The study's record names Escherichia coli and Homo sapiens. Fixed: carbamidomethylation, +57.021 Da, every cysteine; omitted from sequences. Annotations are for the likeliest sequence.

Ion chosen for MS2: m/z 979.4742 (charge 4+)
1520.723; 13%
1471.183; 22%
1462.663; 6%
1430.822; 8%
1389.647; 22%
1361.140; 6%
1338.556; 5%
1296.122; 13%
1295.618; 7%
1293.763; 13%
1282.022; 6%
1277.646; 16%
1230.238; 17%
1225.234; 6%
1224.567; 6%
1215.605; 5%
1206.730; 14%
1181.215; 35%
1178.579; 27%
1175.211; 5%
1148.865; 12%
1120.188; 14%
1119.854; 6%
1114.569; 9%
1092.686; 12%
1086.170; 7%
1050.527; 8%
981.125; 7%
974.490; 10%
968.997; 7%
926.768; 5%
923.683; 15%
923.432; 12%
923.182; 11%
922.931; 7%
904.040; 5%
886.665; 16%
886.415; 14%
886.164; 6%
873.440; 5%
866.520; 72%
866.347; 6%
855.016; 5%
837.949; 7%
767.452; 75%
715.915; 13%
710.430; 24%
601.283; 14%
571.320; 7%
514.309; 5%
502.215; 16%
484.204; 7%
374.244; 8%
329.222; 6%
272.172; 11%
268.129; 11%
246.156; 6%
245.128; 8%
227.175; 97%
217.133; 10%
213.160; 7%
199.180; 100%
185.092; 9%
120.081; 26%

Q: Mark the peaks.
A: y2 272.172; y4 514.309; y6 710.430; y7 767.452; y8 866.520; y10 1092.686; y11 1206.730; y12 1293.763; y13 1430.822; y13²⁺ 715.915; y15²⁺ 837.949; y17²⁺ 968.997; y18²⁺ 1050.527; y19²⁺ 1114.569; y21²⁺ 1215.605; y22²⁺ 1295.618; y23²⁺ 1361.140; y24²⁺ 1389.647; y24³⁺ 926.768; y25²⁺ 1471.183; y25³⁺ 981.125; y26²⁺ 1520.723; y28³⁺ 1086.170; y29³⁺ 1119.854; y30³⁺ 1148.865; y31³⁺ 1181.215; y31⁴⁺ 886.164; y32³⁺ 1230.238; y32⁴⁺ 922.931; b2 227.175; b3 374.244; y25-NH3²⁺ 1462.663; a2 199.180; int. PS 185.092; int. IV 213.160; int. FP-CO 217.133; int. FP 245.128; int. PSTSE 502.215; int. PSTSEV 601.283; F immonium 120.081; y31⁴⁺ M+1 886.415; y31⁴⁺ M+2 886.665; y32⁴⁺ M+1 923.182; y32⁴⁺ M+2 923.432; y32⁴⁺ M+3 923.683; y29³⁺ M+1 1120.188; y22²⁺ M+1 1296.122

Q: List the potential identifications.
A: IIFPSTSEVYGMCSDKYFDEDHSNLIVGPVNKPR
Reliability: 0.99